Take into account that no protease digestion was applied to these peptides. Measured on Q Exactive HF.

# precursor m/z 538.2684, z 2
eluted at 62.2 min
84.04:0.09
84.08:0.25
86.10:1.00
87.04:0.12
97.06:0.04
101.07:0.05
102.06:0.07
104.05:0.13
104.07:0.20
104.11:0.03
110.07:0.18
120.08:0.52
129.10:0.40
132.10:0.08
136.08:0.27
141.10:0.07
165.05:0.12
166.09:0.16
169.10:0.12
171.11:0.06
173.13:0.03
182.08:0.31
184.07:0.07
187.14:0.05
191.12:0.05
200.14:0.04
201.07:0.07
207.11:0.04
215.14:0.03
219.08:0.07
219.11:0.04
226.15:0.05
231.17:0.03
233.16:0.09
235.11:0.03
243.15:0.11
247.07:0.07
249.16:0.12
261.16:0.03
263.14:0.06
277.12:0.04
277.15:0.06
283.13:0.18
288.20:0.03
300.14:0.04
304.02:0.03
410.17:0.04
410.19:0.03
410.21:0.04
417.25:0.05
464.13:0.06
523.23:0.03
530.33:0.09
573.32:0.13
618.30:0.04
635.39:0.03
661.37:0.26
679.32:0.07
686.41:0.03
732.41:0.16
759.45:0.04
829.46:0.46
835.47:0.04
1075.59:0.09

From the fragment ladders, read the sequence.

The precursor ion (m/z 538.2684, charge 2+) has a neutral mass of 1074.522 Da.

y ions in order from the C-terminus, measured from water plus a proton (19.018):
y1 132.10: +113.08 = L/I
y2 288.20: +156.10 = R
y3 417.25: +129.05 = E
y4 530.33: +113.08 = L/I
y5 661.37: +131.04 = M
y6 732.41: +71.04 = A
y7 829.46: +97.05 = P
Gap from the last y ion to MH+: 246.07 = maybe D + M; order not shown

Reading, N- to C-terminus: {246.07}PAMLERL (unresolved stretches are given as masses). Mass does not tell L from I, so L stands for either.

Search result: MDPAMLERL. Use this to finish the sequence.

MD weighs 246.067, for the gap of 246.07.
Its calculated mass is 1074.520 Da, and the precursor gives 1074.522.

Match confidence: 0.99
What each peak is: 132.10 [y1], 288.20 [y2], 417.25 [y3], 530.33 [y4], 661.37 [y5], 732.41 [y6], 829.46 [y7], 247.07 [b2], 219.08 [a2], 300.14 [int PAM], 84.04 [imm. E-18], 86.10 [imm. L/I], 102.06 [imm. E], 104.05 [imm. M]